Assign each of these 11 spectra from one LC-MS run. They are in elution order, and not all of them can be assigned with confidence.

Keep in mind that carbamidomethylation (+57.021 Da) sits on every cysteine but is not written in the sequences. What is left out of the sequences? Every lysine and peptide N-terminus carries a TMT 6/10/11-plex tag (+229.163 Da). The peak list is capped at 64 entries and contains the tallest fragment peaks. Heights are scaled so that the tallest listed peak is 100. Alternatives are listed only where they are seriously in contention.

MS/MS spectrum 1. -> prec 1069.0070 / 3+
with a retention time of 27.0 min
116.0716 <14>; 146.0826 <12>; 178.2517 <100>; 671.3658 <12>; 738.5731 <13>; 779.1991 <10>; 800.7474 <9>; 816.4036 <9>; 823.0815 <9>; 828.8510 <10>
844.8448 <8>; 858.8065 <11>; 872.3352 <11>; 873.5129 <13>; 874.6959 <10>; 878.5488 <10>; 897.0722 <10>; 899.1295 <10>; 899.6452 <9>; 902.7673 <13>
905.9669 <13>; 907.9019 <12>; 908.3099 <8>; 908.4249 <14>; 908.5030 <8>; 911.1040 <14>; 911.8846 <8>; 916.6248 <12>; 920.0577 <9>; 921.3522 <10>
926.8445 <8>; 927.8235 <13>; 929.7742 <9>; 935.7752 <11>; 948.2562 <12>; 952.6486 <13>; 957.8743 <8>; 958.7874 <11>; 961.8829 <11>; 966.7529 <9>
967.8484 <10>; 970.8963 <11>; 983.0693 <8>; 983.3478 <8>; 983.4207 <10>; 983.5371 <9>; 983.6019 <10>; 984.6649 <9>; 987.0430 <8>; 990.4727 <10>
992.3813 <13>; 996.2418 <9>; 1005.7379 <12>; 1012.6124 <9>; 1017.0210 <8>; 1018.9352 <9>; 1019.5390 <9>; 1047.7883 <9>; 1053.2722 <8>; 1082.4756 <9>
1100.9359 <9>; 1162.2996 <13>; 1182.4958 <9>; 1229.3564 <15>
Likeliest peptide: not identified

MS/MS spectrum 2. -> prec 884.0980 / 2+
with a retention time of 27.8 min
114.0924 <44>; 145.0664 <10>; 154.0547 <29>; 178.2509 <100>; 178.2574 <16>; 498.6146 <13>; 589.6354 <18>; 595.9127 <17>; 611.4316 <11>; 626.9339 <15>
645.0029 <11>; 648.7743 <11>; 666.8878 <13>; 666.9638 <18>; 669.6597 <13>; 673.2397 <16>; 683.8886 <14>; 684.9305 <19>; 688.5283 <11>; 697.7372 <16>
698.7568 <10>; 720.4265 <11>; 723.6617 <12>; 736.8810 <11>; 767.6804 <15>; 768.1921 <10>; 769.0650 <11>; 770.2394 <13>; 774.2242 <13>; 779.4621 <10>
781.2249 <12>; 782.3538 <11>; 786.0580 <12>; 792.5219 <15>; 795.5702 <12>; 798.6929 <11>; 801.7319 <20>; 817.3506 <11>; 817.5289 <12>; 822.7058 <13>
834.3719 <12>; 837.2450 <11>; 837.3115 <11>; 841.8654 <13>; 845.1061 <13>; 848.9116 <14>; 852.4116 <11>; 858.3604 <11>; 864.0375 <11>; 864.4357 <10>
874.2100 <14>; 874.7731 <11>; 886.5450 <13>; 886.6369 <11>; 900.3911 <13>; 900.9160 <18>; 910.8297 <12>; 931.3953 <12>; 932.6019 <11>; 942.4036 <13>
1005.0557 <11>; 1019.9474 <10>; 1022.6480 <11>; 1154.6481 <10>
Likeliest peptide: no confident match

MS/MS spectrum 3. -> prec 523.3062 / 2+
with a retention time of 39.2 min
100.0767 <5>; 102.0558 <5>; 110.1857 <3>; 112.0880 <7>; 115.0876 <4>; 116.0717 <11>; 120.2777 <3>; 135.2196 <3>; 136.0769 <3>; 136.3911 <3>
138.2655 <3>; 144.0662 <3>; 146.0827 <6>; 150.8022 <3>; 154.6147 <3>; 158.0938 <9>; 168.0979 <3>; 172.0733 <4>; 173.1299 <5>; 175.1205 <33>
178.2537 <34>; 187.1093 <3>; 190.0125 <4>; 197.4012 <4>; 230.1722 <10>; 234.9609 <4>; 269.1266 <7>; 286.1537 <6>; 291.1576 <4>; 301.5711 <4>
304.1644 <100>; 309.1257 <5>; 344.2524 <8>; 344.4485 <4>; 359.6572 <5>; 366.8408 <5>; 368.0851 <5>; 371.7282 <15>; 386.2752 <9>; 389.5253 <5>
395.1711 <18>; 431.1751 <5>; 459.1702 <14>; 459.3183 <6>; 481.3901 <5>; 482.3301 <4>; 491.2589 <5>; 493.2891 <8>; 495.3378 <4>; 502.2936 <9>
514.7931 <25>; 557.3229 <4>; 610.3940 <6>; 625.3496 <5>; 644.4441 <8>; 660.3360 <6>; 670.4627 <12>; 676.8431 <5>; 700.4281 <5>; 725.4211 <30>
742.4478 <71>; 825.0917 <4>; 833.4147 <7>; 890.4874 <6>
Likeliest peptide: none found

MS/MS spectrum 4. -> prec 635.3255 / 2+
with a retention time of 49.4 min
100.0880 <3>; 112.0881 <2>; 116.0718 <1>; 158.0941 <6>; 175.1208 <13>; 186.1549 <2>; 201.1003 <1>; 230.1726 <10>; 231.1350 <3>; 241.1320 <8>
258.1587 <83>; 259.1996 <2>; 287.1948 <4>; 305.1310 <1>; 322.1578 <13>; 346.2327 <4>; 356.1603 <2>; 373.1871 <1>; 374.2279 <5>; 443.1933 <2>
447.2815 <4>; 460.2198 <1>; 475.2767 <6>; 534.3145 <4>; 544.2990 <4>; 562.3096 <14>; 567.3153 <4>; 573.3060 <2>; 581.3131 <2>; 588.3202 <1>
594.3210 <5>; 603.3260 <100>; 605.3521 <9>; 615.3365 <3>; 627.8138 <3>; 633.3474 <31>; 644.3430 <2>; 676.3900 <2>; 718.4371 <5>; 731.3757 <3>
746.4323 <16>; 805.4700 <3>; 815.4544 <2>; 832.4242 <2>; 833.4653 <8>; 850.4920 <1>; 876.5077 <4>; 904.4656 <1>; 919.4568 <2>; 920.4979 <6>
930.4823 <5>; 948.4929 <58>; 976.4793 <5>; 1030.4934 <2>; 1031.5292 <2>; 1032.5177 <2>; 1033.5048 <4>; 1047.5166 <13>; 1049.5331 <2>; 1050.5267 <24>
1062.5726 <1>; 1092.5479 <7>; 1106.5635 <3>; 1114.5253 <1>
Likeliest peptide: none found

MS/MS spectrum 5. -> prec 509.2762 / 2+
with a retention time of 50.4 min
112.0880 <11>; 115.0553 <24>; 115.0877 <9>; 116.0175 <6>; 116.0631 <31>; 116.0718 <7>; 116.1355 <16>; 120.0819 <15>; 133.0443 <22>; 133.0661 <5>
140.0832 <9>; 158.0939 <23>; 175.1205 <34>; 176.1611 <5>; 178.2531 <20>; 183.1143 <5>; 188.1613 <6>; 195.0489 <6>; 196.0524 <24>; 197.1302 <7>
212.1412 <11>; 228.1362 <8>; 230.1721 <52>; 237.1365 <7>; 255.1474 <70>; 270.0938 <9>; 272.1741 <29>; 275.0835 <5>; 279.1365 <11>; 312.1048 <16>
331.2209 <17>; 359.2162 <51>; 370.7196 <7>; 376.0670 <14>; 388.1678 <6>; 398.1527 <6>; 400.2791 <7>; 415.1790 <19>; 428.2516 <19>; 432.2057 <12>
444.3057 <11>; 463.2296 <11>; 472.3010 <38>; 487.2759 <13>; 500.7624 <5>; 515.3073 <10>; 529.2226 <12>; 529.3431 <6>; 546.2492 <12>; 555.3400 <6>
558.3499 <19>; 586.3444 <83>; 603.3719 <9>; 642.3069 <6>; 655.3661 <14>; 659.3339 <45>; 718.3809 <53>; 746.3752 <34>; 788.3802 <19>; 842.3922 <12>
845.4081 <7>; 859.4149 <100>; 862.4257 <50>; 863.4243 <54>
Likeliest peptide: TTGPCPR
Confidence: 25%
Runners-up: none found
Peak labels: y1 +R at 175.1205, y2 +P at 272.1741, y3 +C at 432.2057, b1 +T at 331.2209, b4 +TGP at 586.3444, b5 +C at 746.3752, y1-NH3 at 158.0939, y2-NH3 at 255.1474, y3-NH3 at 415.1790, a4 at 558.3499, a5 at 718.3809, parent-NH3^2 at 500.7624, Imm-R-NH3 at 112.0880, Imm-C(cam) at 133.0443, intact tag at 230.1721

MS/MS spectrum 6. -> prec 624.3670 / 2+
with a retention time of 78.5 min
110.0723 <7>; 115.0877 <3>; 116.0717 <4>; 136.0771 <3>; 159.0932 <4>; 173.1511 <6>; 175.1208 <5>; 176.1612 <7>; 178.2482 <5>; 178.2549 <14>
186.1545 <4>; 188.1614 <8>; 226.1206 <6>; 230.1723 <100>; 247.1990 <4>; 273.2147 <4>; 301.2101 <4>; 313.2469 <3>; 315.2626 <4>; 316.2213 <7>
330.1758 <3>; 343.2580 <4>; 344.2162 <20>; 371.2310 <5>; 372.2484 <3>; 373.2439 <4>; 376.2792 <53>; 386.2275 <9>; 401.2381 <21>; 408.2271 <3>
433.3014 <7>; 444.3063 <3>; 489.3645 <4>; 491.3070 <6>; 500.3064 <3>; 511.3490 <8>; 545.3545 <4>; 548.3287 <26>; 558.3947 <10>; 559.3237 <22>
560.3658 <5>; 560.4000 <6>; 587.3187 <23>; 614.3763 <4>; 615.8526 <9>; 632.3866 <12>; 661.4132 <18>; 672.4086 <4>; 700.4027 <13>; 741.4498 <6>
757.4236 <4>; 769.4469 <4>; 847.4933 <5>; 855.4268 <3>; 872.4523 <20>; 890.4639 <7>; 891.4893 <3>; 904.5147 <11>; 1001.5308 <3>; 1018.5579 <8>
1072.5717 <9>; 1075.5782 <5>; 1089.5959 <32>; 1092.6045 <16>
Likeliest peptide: NGWLGDK
Confidence: 99%
Runners-up: none found
Formula: C51[13C]8H92N12[15N]2O15
Precursor error: +9.5 ppm
Peak labels: y1 +K at 376.2792, y2 +D at 491.3070, y3 +G at 548.3287, y4 +L at 661.4132, y5 +W at 847.4933, y6 +G at 904.5147, b1 +N at 344.2162, b2 +G at 401.2381, b3 +W at 587.3187, b4 +L at 700.4027, b5 +G at 757.4236, b6 +D at 872.4523, b6-NH3 at 855.4268, a1 at 316.2213, a2 at 373.2439, a3 at 559.3237, a4 at 672.4086, parent-NH3^2 at 615.8526, Imm-W at 159.0932, intact tag at 230.1723

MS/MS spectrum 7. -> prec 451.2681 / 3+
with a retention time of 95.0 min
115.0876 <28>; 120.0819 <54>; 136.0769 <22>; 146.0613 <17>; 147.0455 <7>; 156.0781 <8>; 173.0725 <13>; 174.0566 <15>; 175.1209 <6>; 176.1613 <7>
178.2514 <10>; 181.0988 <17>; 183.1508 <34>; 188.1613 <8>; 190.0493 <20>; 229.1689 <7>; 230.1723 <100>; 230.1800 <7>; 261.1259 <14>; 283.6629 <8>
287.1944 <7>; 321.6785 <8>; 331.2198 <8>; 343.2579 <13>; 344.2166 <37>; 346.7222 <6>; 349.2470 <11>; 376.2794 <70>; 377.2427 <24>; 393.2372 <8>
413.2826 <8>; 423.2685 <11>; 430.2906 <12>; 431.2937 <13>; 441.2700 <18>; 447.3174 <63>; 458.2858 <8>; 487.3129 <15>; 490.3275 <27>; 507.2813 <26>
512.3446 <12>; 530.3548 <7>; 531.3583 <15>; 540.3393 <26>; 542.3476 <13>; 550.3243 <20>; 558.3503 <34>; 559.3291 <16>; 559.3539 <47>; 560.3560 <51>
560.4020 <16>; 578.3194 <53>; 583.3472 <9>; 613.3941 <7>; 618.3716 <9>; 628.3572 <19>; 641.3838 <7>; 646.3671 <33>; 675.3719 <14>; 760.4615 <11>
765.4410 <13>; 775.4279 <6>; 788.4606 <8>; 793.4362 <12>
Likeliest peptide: not identified

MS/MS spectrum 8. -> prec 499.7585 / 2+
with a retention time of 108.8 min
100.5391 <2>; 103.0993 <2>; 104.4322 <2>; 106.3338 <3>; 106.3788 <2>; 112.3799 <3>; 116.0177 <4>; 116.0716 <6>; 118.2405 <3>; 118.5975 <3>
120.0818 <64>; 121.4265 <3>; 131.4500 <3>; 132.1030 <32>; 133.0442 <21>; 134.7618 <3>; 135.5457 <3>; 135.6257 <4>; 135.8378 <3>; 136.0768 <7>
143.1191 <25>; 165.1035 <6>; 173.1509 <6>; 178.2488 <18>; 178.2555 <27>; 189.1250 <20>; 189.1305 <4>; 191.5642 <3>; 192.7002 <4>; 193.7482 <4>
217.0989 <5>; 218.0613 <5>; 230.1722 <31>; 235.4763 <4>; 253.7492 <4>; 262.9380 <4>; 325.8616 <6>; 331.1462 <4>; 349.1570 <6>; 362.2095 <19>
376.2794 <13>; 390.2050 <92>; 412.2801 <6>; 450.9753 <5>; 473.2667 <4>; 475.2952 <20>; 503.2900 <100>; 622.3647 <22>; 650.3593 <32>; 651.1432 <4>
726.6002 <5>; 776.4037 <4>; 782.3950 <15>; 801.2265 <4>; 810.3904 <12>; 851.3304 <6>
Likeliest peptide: none found

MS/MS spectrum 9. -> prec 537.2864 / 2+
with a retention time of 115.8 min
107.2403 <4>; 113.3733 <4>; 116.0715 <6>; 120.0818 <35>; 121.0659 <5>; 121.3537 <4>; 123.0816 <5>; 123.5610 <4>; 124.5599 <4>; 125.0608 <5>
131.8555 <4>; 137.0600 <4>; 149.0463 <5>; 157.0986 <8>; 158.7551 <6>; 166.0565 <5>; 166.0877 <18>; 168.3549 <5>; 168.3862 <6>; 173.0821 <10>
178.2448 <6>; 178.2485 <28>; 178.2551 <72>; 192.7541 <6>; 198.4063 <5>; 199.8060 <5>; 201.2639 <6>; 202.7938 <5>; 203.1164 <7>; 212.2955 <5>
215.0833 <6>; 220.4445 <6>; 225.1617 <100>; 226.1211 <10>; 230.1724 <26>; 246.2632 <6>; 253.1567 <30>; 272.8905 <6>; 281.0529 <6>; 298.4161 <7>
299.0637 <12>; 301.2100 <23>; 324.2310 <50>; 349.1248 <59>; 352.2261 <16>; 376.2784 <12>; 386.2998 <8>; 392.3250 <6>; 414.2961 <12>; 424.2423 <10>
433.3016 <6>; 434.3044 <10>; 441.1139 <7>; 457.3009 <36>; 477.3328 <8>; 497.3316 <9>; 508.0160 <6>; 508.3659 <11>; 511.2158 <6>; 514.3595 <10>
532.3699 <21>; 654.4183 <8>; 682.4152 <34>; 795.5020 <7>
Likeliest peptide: not identified

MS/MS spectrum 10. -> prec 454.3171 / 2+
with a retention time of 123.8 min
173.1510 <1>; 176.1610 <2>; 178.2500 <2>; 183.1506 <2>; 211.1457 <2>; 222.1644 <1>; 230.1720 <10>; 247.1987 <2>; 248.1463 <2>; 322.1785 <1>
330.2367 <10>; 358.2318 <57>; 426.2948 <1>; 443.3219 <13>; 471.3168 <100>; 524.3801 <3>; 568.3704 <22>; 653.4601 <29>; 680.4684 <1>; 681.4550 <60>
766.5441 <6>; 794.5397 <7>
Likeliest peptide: unidentified

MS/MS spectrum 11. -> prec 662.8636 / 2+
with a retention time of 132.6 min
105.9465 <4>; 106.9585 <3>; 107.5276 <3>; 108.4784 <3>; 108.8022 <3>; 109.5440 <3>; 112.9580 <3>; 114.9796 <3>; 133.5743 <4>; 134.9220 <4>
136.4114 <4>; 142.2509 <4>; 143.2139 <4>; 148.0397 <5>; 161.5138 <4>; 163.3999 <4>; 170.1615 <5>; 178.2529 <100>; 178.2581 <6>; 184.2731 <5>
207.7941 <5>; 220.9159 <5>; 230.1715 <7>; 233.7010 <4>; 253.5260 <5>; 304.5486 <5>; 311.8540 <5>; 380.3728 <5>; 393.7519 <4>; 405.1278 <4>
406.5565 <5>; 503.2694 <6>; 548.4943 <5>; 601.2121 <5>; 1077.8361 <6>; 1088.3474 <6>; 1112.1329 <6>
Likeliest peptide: no reliable match

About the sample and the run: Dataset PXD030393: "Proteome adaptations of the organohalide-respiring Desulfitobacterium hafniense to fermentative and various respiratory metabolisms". Sample organism: Desulfitobacterium hafniense DCB-2. Sample details: strain: DCB-2; material: cells; extract: OFF-Gel peptide fraction; fraction: 06. The proteins had been digested by trypsin. Spectra were recorded on Orbitrap Fusion Lumos using HCD fragmentation.